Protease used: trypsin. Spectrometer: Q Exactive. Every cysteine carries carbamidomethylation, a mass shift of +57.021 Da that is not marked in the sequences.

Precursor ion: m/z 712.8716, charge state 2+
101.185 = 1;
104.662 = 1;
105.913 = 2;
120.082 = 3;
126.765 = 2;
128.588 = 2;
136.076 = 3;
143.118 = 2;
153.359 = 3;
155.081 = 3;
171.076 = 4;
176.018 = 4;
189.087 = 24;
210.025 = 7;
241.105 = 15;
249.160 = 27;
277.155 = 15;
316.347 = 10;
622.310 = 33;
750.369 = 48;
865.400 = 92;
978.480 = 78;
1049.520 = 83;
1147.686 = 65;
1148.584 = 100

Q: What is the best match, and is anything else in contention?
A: YIVAIDQGTTSTR
ID confidence: 0.99

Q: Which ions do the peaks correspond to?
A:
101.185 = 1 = ?;
104.662 = 1 = ?;
105.913 = 2 = ?;
120.082 = 3 = ?;
126.765 = 2 = ?;
128.588 = 2 = ?;
136.076 = 3 = immonium Y;
143.118 = 2 = ?;
153.359 = 3 = ?;
155.081 = 3 = ?;
171.076 = 4 = int. TS-H2O;
176.018 = 4 = ?;
189.087 = 24 = int. TS;
210.025 = 7 = ?;
241.105 = 15 = ?;
249.160 = 27 = a(2);
277.155 = 15 = b(2);
316.347 = 10 = ?;
622.310 = 33 = y(6);
750.369 = 48 = y(7);
865.400 = 92 = y(8);
978.480 = 78 = y(9);
1049.520 = 83 = y(10);
1147.686 = 65 = ?;
1148.584 = 100 = y(11)

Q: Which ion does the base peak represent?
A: m/z 1148.584, ion y(11), the last 11 residues (VAIDQGTTSTR), charge 1+.

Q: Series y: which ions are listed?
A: y6, y7, y8, y9, y10 and y11.